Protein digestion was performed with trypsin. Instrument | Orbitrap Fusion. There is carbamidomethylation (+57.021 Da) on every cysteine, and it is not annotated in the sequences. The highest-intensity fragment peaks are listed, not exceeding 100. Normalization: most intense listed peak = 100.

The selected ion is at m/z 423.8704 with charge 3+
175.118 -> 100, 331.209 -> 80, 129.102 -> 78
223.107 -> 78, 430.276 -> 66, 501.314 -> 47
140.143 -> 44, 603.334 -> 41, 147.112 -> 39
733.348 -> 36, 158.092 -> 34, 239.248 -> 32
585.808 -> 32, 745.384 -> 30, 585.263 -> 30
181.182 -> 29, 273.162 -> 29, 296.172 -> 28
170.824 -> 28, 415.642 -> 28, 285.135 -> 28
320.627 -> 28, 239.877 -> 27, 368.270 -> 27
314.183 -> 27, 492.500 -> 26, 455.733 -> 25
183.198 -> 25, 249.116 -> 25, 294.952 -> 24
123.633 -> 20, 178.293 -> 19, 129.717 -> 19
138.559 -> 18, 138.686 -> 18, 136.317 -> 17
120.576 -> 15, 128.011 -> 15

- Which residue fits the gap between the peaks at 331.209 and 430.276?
  The gap is 99.067, which matches valine (V), residue mass 99.068.

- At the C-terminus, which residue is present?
  Arginine, i.e. R.

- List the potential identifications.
  SYHHDEAVGVR
P(correct): 0.99

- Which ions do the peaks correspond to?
  158.092 y1-NH3 | 175.118 y1 | 223.107 a2 | 314.183 y3-NH3 | 320.627 b5++ | 331.209 y3 | 430.276 y4 | 501.314 y5 | 745.384 y7

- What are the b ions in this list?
  b5.

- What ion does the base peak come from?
  At m/z 175.118 the ion is y1, which denotes the last residue (R), charge 1+.